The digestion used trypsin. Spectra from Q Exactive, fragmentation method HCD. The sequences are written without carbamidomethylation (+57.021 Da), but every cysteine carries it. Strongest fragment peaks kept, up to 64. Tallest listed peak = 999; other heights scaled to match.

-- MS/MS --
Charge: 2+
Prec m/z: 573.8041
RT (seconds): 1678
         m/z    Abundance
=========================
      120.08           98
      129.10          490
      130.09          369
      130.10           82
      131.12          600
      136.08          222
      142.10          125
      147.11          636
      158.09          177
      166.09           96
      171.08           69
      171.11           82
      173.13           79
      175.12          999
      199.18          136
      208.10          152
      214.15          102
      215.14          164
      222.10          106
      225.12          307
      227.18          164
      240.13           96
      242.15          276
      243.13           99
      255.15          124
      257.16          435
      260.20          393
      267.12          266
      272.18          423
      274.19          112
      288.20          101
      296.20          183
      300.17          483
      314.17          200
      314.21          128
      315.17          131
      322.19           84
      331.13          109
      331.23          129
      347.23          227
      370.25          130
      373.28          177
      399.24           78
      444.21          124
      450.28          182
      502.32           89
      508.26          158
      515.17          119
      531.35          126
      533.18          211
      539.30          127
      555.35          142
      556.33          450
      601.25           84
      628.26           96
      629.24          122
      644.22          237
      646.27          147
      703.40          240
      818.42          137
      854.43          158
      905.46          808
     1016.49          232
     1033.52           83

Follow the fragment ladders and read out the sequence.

Precursor m/z 573.8041, charge 2+, neutral mass 1145.594 Da.

y ions in order from the C-terminus, measured from water plus a proton (19.018):
y1 147.11: +128.09 = K
y2 260.20: +113.09 = L/I
y3 373.28: +113.08 = L/I
y4 502.32: +129.04 = E
y6 703.40: +201.08 = a mass that would fit N + S
y7 818.42: +115.02 = D
y8 905.46: +87.04 = S
y9 1033.52: +128.06 = Q
From the last y ion up to MH+: 113.08 = L/I

Reading from the N-terminal end, the b series starts at a proton (1.007):
b2 242.15: +241.14 = a mass that would fit L/I + Q
b4 444.21: +202.06 = a mass that would fit A + M, or D + S

From these steps alone: LQSD[201.08 Da]ELLK. Read L as L or I.

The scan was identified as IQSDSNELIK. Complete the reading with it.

SN weighs 201.075, for the gap of 201.08.
Its calculated mass is 1145.593 Da, and the precursor gives 1145.594.

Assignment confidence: confident
Fragment matches: 905.46 is y_8; 147.11 is y_1; 129.10 is y_1-H2O; 300.17 is y_5-NH3++; 260.20 is y_2; 130.09 is y_1-NH3; 225.12 is b_2-NH3; 242.15 is b_2; 703.40 is y_6; 1016.49 is y_9-NH3; 373.28 is y_3; 508.26 is y_9-H2O++; 818.42 is y_7; 444.21 is b_4; 331.13 is int QSD; 214.15 is a_2; 628.26 is b_6-NH3; 502.32 is y_4; 1033.52 is y_9